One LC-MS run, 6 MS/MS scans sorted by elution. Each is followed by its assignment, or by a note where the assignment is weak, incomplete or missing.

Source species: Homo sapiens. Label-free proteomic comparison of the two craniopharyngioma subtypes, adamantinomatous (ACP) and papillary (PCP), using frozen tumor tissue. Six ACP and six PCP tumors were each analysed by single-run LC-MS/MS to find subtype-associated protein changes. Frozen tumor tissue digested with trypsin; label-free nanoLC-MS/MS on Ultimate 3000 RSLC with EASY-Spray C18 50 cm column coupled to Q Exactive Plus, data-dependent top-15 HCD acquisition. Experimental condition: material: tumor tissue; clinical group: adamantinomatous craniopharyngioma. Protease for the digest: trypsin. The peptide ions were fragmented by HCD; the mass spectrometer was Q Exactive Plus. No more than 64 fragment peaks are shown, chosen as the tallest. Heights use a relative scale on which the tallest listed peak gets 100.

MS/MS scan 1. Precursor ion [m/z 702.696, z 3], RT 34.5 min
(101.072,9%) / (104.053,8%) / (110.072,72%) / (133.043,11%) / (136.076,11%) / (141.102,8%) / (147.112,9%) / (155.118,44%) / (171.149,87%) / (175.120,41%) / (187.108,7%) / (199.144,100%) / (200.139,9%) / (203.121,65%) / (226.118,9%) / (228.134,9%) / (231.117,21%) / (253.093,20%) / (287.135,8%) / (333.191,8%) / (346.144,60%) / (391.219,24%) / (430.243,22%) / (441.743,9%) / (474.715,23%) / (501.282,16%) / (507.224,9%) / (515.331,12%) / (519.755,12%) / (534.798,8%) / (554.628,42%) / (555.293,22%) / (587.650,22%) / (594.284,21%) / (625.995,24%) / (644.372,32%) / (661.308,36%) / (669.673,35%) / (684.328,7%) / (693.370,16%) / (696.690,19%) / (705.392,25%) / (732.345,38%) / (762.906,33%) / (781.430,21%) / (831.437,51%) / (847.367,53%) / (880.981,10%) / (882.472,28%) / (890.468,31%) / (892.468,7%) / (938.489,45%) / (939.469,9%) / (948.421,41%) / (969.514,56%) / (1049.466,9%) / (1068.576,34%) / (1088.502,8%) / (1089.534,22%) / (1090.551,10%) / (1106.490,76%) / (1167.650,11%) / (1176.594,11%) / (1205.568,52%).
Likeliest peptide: VMDVHDGK[Carbamidomethyl]VVSTHEQVLR
Certainty: 75%
Other contenders: none close
Peak assignments:
199.144 internal-VV
171.149 internal-VV-CO
110.072 Imm-H
203.121 a2
346.144 b3
969.514 y8
831.437 y14 2+
938.489 y16 2+
175.120 y1
669.673 y17 3+
1068.576 y9
762.906 y13 2+
644.372 y5
882.472 y7
705.392 y12 2+
391.219 y6 2+
625.995 y16 3+
587.650 y15 3+
781.430 y6
231.117 b2
253.093 internal-HD
696.690 parent-H2O 3+
519.755 b9 2+
515.331 y4
1167.650 y10
880.981 y15 2+
101.072 Imm-Q
441.743 y7 2+
200.139 internal-QV-CO
228.134 internal-QV
534.798 y9 2+
104.053 Imm-M
187.108 internal-VS

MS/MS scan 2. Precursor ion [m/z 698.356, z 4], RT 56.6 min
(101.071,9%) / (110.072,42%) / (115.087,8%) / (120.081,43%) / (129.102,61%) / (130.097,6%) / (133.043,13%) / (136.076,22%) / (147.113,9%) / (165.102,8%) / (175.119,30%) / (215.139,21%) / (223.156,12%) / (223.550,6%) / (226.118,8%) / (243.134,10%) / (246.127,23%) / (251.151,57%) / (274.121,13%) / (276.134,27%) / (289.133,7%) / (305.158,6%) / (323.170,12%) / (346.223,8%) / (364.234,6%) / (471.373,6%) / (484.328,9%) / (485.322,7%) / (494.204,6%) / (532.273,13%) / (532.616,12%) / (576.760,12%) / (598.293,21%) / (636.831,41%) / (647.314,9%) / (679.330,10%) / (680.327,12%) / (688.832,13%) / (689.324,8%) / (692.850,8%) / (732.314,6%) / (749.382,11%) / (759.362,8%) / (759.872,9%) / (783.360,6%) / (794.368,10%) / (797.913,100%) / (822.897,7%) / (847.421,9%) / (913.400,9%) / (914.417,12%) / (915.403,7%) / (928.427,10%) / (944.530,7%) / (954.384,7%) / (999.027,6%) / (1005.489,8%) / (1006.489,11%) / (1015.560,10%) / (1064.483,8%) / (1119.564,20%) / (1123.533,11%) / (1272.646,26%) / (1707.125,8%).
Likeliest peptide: HLLEGEDC[Carbamidomethyl]KLPPQPC[Carbamidomethyl]ATAC[Carbamidomethyl]KPVIR at M+1
Certainty: 99%
Other contenders: none close
Bonds covered: 12 of 23
Peak assignments:
797.913 y14 2+
251.151 b2
110.072 Imm-H
636.831 y11 2+
175.119 y1
1272.646 y11
598.293 b10 2+
215.139 internal-LE-CO
532.273 y14 3+
133.043 Imm-C(cam)
323.170 internal-PPQ
223.156 a2
914.417 b16-H2O 2+
749.382 y13 2+
794.368 b7
679.330 b6
243.134 internal-LE
1015.560 y9
101.071 Imm-Q
484.328 y4
1064.483 b9-H2O
226.118 internal-PQ
759.362 b13 2+
346.223 b3-H2O
289.133 internal-C[Carbamidomethyl]K
954.384 b8
944.530 y8
364.234 b3

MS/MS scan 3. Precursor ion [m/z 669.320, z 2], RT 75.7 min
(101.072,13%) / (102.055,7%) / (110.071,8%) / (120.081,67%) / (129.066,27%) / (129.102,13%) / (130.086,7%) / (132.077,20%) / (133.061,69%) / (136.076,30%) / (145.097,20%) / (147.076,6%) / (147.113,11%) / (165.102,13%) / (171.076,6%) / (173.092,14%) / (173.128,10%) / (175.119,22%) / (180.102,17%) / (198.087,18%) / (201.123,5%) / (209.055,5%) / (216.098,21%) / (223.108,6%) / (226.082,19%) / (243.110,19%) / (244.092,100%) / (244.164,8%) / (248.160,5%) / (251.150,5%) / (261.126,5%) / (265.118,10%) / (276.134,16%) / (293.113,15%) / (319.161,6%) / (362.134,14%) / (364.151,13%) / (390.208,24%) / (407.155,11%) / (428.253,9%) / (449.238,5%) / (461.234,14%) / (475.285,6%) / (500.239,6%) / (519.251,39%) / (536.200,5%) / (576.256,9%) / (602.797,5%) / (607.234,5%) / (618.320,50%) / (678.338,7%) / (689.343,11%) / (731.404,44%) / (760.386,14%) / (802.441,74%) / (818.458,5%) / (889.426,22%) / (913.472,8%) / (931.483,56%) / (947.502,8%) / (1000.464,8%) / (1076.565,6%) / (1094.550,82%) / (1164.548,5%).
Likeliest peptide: N[Deamidated]QYEALVETNR
Certainty: 85%
Other contenders: NQ[Deamidated]YEALVETNR [10%]
Localization is not certain.
Bonds covered: 8 of 10
Peak assignments under the best match:
244.092 b2
1094.550 y9
802.441 y7
931.483 y8
618.320 y5
731.404 y6
519.251 y4
136.076 Imm-Y
390.208 y3
175.119 y1
216.098 a2
226.082 b2-H2O
293.113 internal-YE
364.151 internal-YEA
101.072 Imm-Q
407.155 b3
265.118 internal-YE-CO
913.472 y8-H2O
102.055 Imm-E
607.234 b5
536.200 b4
602.797 y10-H2O 2+

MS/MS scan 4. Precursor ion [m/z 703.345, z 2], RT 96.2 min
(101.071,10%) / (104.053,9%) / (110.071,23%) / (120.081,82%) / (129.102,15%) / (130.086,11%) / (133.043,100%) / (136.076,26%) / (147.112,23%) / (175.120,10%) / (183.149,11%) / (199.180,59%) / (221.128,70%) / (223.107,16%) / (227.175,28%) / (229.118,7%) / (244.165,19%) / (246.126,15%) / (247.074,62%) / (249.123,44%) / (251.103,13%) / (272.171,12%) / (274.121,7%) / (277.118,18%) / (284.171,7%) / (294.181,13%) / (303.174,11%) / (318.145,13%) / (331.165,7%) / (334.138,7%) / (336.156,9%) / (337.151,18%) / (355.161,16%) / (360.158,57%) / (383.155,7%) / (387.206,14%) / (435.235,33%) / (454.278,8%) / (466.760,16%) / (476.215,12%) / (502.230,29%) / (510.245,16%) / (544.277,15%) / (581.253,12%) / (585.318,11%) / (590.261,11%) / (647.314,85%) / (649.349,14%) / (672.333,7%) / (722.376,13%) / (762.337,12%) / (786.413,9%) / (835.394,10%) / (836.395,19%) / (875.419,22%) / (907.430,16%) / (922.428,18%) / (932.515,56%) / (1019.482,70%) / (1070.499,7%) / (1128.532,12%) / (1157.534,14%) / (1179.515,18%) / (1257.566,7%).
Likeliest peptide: LLC[Carbamidomethyl]PSYQSYFK
Certainty: 99%
Other contenders: none close
Bonds covered: 8 of 10
Peak assignments:
133.043 Imm-C(cam)
120.081 Imm-F
1019.482 y8
199.180 a2
227.175 b2
136.076 Imm-Y
147.112 y1
1179.515 y9
922.428 y7
510.245 y8 2+
129.102 y1-H2O
544.277 y4
387.206 b3
294.181 y2
476.215 internal-PSYQ
581.253 y9-H2O 2+
130.086 y1-NH3
590.261 y9 2+
101.071 Imm-Q
835.394 y6
672.333 y5

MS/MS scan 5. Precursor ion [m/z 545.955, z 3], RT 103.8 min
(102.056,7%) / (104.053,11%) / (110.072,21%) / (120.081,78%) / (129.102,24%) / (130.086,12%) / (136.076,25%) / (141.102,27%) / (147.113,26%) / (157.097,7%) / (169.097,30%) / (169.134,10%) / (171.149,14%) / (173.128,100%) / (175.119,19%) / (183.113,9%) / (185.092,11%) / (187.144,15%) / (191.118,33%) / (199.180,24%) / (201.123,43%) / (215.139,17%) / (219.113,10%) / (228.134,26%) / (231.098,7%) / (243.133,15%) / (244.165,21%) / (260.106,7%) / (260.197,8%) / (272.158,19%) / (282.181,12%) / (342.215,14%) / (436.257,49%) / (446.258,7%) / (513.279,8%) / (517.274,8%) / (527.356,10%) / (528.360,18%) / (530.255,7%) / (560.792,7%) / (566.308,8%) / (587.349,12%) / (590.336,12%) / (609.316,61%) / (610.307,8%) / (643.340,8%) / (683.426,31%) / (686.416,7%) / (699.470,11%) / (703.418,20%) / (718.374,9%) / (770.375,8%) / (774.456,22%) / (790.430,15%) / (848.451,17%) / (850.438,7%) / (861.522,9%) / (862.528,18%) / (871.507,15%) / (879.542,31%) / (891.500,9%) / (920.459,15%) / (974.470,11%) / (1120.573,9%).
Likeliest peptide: SIAFPSIGSGRN[Deamidated]GFPK
Certainty: 90%
Other contenders: none close
Bonds covered: 8 of 15
Peak assignments:
173.128 a2
120.081 Imm-F
609.316 y12 2+
201.123 b2
147.113 y1
129.102 y1-H2O
244.165 y2
272.158 b3
920.459 y9
130.086 y1-NH3
183.113 b2-H2O
1120.573 y11
718.374 y14 2+
517.274 y10 2+
560.792 y11 2+

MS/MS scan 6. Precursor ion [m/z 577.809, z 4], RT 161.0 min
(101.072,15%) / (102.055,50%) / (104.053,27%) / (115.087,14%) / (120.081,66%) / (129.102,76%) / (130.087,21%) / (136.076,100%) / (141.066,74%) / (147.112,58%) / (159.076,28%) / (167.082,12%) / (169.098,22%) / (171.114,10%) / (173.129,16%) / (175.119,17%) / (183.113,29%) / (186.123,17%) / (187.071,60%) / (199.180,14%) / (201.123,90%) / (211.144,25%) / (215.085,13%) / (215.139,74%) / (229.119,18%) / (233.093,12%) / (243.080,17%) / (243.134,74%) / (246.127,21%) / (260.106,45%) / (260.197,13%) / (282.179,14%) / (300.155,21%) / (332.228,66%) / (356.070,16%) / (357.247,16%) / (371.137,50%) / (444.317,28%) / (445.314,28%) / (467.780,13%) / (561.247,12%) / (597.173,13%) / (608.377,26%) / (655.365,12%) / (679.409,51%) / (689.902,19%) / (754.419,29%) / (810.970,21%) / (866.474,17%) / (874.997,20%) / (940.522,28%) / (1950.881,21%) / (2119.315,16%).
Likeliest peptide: ADLEMQIESLKEELAYLK[Carbamidomethyl]K
Certainty: 90%
Other contenders: none close
Bonds covered: 12 of 18
Peak assignments:
136.076 Imm-Y
129.102 y1-H2O
332.228 y2
187.071 b2
147.112 y1
679.409 y5
102.055 Imm-E
754.419 y12 2+
445.314 y3
940.522 y15 2+
159.076 a2
104.053 Imm-M
608.377 y4
300.155 b3
130.087 y1-NH3
810.970 y13 2+
874.997 y14 2+
689.902 y11 2+
866.474 y14-NH3 2+
101.072 Imm-Q